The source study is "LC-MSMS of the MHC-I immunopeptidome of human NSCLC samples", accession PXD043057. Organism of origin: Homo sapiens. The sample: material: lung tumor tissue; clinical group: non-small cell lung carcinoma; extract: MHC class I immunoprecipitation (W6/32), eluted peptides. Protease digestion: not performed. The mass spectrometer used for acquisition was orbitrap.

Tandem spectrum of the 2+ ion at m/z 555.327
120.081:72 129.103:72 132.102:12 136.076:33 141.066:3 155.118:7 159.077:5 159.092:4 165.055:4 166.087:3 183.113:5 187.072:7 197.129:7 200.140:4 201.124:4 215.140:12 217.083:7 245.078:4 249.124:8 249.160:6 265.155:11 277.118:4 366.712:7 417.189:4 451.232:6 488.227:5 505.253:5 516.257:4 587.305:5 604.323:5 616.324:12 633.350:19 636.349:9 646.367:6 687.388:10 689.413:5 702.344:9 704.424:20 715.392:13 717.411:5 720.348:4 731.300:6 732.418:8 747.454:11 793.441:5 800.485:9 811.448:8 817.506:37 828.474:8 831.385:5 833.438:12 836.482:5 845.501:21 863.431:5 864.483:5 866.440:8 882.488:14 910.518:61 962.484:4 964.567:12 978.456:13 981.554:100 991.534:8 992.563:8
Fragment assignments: 981.554 [y8+] | 120.081 [Imm-F] | 910.518 [y7+] | 817.506 [a7+] | 136.076 [Imm-Y] | 845.501 [b7+] | 704.424 [a6+] | 633.350 [b5+] | 715.392 [b6-NH3+] | 616.324 [b5-NH3+] | 265.155 [y2+] | 747.454 [y6+] | 828.474 [b7-NH3+] | 732.418 [b6+] | 992.563 [b8+] | 366.712 [b6++] | 505.253 [int. AYNR] | 183.113 [b2-NH3+] | 200.140 [b2+]
Putative peptide: KAYNRVIFV - 99%
Formula: C53H84N14O12
Monoisotopic mass: 1108.6393 Da
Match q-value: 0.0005
Source protein: E3 ubiquitin-protein ligase MARCHF1 (MARCHF1, Q8TCQ1)
Protein positions: 230-238